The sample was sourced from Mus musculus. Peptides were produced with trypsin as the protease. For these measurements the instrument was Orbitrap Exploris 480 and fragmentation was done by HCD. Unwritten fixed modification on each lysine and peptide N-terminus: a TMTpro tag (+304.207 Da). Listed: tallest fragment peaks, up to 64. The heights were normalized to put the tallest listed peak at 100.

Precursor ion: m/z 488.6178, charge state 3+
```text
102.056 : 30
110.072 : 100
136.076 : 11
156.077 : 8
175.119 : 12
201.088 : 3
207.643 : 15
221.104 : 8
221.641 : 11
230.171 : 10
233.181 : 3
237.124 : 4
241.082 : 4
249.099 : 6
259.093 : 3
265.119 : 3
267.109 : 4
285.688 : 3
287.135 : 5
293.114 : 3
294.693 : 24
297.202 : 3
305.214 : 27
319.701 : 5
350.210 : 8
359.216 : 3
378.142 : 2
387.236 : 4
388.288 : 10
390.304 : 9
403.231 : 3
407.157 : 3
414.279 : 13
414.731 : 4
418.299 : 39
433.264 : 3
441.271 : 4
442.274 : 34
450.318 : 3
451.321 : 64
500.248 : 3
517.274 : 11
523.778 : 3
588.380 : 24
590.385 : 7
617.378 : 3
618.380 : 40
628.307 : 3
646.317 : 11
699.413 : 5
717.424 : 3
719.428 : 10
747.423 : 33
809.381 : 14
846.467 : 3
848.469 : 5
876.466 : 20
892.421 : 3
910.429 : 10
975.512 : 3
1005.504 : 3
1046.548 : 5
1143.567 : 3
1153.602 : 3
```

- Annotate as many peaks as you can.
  {"451.32": "y1", "588.38": "y2", "294.69": "y2++", "717.42": "y3", "359.22": "y3++", "846.47": "y4", "975.51": "y5", "1046.55": "y6", "523.78": "y6++", "418.30": "b1", "618.38": "b3", "747.42": "b4", "876.47": "b5", "699.41": "y3-H2O", "350.21": "y3-H2O++", "414.73": "y4-H2O++", "390.30": "a1", "590.39": "a3", "719.43": "a4", "848.47": "a5", "201.09": "int(AE)", "241.08": "int(EE-H2O)", "249.10": "int(EH-H2O)", "259.09": "int(EE)", "267.11": "int(EH)", "102.06": "imm E", "110.07": "imm H", "305.21": "tag ion"}

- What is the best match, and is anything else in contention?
  LAEEEHK
P(correct): 0.99
Further peaks fit a co-eluting peptide: HLTYENVER [z=3] - y1 175.12, y3 403.23, y4 517.27, y5 646.32, y6 809.38, y7 910.43